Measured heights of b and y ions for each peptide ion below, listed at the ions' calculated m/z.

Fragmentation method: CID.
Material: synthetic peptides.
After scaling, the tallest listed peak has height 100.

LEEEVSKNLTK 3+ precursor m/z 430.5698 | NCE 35
147.113; 1 <y1>
181.126; 1 <y3^2>
238.147; 1 <y4^2>
243.134; 15 <b2>
248.160; 1 <y2>
302.195; 1 <y5^2>
345.711; 2 <y6^2>
361.245; 1 <y3>
372.177; 9 <b3>
395.245; 6 <y7^2>
408.211; 1 <b7^2>
459.766; 4 <y8^2>
465.232; 1 <b8^2>
475.287; 2 <y4>
501.219; 1 <b4>
521.774; 1 <b9^2>
524.288; 78 <y9^2>
572.298; 2 <b10^2>
588.809; 100 <y10^2>
600.288; 1 <b5>
603.382; 1 <y5>
687.320; 1 <b6>
690.414; 2 <y6>
789.483; 1 <y7>
815.415; 1 <b7>
918.525; 1 <y8>
929.457; 1 <b8>
1042.542; 1 <b9>

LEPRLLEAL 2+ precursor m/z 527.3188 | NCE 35
203.139; 8 <y2>
243.134; 38 <b2>
248.648; 1 <b4^2>
305.190; 1 <b5^2>
332.182; 5 <y3>
361.732; 1 <b6^2>
406.255; 52 <y7^2>
426.253; 4 <b7^2>
445.266; 3 <y4>
461.771; 41 <b8^2>
470.777; 6 <y8^2>
496.288; 4 <b4>
558.350; 2 <y5>
609.372; 5 <b5>
714.451; 1 <y6>
722.456; 16 <b6>
811.504; 100 <y7>
851.499; 19 <b7>
922.536; 10 <b8>
940.546; 1 <y8>

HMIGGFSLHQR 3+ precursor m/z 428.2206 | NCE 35
191.599; 1 <b3^2>
220.110; 1 <b4^2>
220.622; 1 <y3^2>
248.620; 1 <b5^2>
269.107; 54 <b2>
303.178; 47 <y2>
322.155; 1 <b6^2>
382.191; 7 <b3>
439.212; 4 <b4>
440.236; 100 <y3>
496.234; 25 <b5>
553.320; 28 <y4>
554.771; 11 <b10^2>
573.298; 53 <y10^2>
640.353; 29 <y5>
643.302; 22 <b6>
730.334; 26 <b7>
787.421; 2 <y6>
843.418; 15 <b8>
844.442; 10 <y7>
901.464; 16 <y8>
980.477; 1 <b9>
1014.548; 1 <y9>

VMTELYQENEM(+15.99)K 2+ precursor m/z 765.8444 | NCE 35
231.116; 6 <b2>
294.148; 5 <y2>
332.164; 5 <b3>
423.191; 8 <y3>
461.206; 7 <b4>
479.203; 1 <y7^2>
535.745; 3 <y8^2>
537.234; 34 <y4>
574.291; 25 <b5>
600.266; 2 <y9^2>
650.790; 49 <y10^2>
666.276; 40 <y5>
716.310; 9 <y11^2>
737.354; 36 <b6>
794.335; 59 <y6>
865.412; 26 <b7>
957.398; 100 <y7>
994.455; 26 <b8>
1070.482; 37 <y8>
1108.498; 10 <b9>
1199.525; 15 <y9>
1237.541; 10 <b10>
1300.573; 29 <y10>
1384.576; 11 <b11>
1431.613; 1 <y11>

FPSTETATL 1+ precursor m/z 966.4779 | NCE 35
332.160; 3 <b3>
405.234; 2 <y4>
433.208; 10 <b4>
534.277; 14 <y5>
562.251; 40 <b5>
635.325; 17 <y6>
663.298; 36 <b6>
722.357; 3 <y7>
734.336; 100 <b7>
819.409; 16 <y8>
835.383; 66 <b8>

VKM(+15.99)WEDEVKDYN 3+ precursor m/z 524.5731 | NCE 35
228.171; 7 <b2>
270.127; 1 <y4^2>
281.146; 4 <b4^2>
296.124; 4 <y2>
319.661; 6 <y5^2>
345.668; 21 <b5^2>
375.206; 10 <b3>
384.182; 3 <y6^2>
403.181; 25 <b6^2>
411.151; 4 <y3>
441.696; 11 <y7^2>
467.702; 30 <b7^2>
506.217; 15 <y8^2>
517.237; 15 <b8^2>
539.246; 45 <y4>
561.285; 6 <b4>
581.284; 2 <b9^2>
638.314; 42 <y5>
672.774; 13 <y10^2>
690.328; 16 <b5>
720.329; 100 <b11^2>
736.822; 27 <y11^2>
767.357; 13 <y6>
805.355; 8 <b6>
882.384; 16 <y7>
934.398; 9 <b7>
1011.427; 1 <y8>
1033.466; 2 <b8>

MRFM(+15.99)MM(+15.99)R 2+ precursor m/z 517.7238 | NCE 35
175.119; 99 <y1>
288.149; 58 <b2>
322.154; 14 <y2>
357.150; 16 <b5^2>
374.153; 9 <y5^2>
435.217; 99 <b3>
452.204; 36 <y6^2>
453.195; 44 <y3>
582.253; 36 <b4>
600.230; 15 <y4>
713.293; 40 <b5>
747.299; 83 <y5>
860.329; 100 <b6>

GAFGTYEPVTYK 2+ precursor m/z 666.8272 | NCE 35
276.134; 9 <b3>
310.176; 9 <y2>
333.156; 7 <b4>
368.697; 1 <y6^2>
411.224; 19 <y3>
434.203; 22 <b5>
450.229; 1 <y7^2>
500.753; 1 <y8^2>
510.292; 1 <y4>
529.264; 1 <y9^2>
597.267; 22 <b6>
602.798; 100 <y10^2>
607.345; 67 <y5>
638.316; 3 <y11^2>
726.309; 25 <b7>
736.388; 65 <y6>
823.362; 1 <b8>
899.451; 95 <y7>
922.430; 17 <b9>
1000.499; 34 <y8>
1023.478; 15 <b10>
1057.520; 47 <y9>
1186.542; 9 <b11>
1204.589; 2 <y10>

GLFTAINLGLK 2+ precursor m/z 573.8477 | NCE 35
171.113; 2 <b2>
260.197; 8 <y2>
317.218; 12 <y3>
318.181; 13 <b3>
329.218; 1 <y6^2>
364.737; 1 <y7^2>
415.261; 1 <y8^2>
419.229; 18 <b4>
430.302; 9 <y4>
488.795; 88 <y9^2>
490.266; 44 <b5>
544.345; 36 <y5>
545.337; 9 <y10^2>
603.350; 17 <b6>
657.429; 100 <y6>
717.393; 5 <b7>
728.466; 45 <y7>
829.514; 49 <y8>
830.477; 26 <b8>
887.499; 9 <b9>
976.583; 18 <y9>
1000.583; 10 <b10>

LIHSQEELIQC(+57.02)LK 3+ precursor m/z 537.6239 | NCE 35
226.137; 1 <b4^2>
227.175; 4 <b2>
260.197; 3 <y2>
274.647; 4 <y4^2>
290.166; 1 <b5^2>
331.189; 31 <y5^2>
354.687; 7 <b6^2>
364.234; 2 <b3>
387.731; 22 <y6^2>
419.209; 38 <b7^2>
420.228; 31 <y3>
451.266; 2 <b4>
452.252; 7 <y7^2>
475.751; 74 <b8^2>
516.773; 2 <y8^2>
532.293; 4 <b9^2>
548.286; 100 <y4>
579.325; 6 <b5>
596.322; 14 <b10^2>
624.319; 2 <y10^2>
661.370; 94 <y5>
676.337; 16 <b11^2>
692.848; 4 <y11^2>
708.367; 10 <b6>
732.879; 22 <b12^2>
749.390; 1 <y12^2>
774.454; 32 <y6>
837.410; 41 <b7>
903.497; 4 <y7>
950.494; 52 <b8>
1032.539; 1 <y8>
1063.578; 4 <b9>
1191.637; 1 <b10>
1351.667; 1 <b11>

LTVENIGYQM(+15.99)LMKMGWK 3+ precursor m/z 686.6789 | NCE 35
195.610; 1 <y3^2>
215.139; 3 <b2>
261.131; 1 <y4^2>
314.207; 1 <b3>
325.178; 1 <y5^2>
333.192; 1 <y2>
390.214; 1 <y3>
443.250; 1 <b4>
447.240; 1 <y7^2>
521.254; 2 <y4>
557.293; 1 <b5>
584.787; 2 <y9^2>
649.349; 11 <y5>
666.319; 3 <y10^2>
670.377; 3 <b6>
694.830; 7 <y11^2>
727.398; 1 <b7>
751.372; 4 <y12^2>
769.391; 1 <b13^2>
780.390; 1 <y6>
808.393; 16 <y13^2>
834.912; 1 <b14^2>
863.422; 1 <b15^2>
872.915; 35 <y14^2>
890.462; 3 <b8>
893.474; 1 <y7>
922.449; 100 <y15^2>
956.462; 1 <b16^2>
972.973; 20 <y16^2>
1018.520; 1 <b9>
1040.509; 1 <y8>
1165.556; 1 <b10>
1168.568; 1 <y9>
1278.640; 1 <b11>
1331.631; 1 <y10>
1388.652; 1 <y11>
1409.680; 1 <b12>
1615.779; 1 <y13>
1744.822; 1 <y14>

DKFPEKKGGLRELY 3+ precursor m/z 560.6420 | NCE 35
182.081; 2 <y1>
196.102; 1 <b3^2>
244.129; 10 <b2>
295.165; 1 <y2>
309.150; 1 <b5^2>
347.200; 1 <y5^2>
373.198; 10 <b6^2>
391.198; 19 <b3>
404.222; 1 <y7^2>
424.208; 1 <y3>
465.756; 1 <b8^2>
488.250; 1 <b4>
494.267; 2 <b9^2>
532.317; 28 <y9^2>
550.809; 1 <b10^2>
580.309; 2 <y4>
596.838; 2 <y10^2>
617.293; 9 <b5>
628.859; 5 <b11^2>
645.364; 100 <y11^2>
693.380; 3 <b12^2>
693.393; 3 <y5>
718.898; 92 <y12^2>
745.388; 4 <b6>
749.922; 13 <b13^2>
750.414; 13 <y6>
782.946; 1 <y13^2>
807.436; 27 <y7>
873.483; 1 <b7>
930.504; 1 <b8>
935.531; 7 <y8>
987.526; 1 <b9>
1063.626; 2 <y9>
1100.610; 1 <b10>
1192.668; 1 <y10>
1256.711; 1 <b11>
1289.721; 1 <y11>
1385.754; 1 <b12>

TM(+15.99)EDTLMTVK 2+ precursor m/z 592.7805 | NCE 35
246.181; 5 <y2>
249.090; 14 <b2>
296.180; 1 <y5^2>
347.229; 15 <y3>
378.133; 8 <b3>
404.218; 2 <y7^2>
468.739; 2 <y8^2>
478.269; 29 <y4>
493.160; 9 <b4>
542.257; 16 <y9^2>
692.401; 16 <y6>
707.292; 8 <b6>
807.428; 25 <y7>
838.332; 7 <b7>
936.471; 100 <y8>
939.380; 4 <b8>
1038.448; 6 <b9>
1083.506; 3 <y9>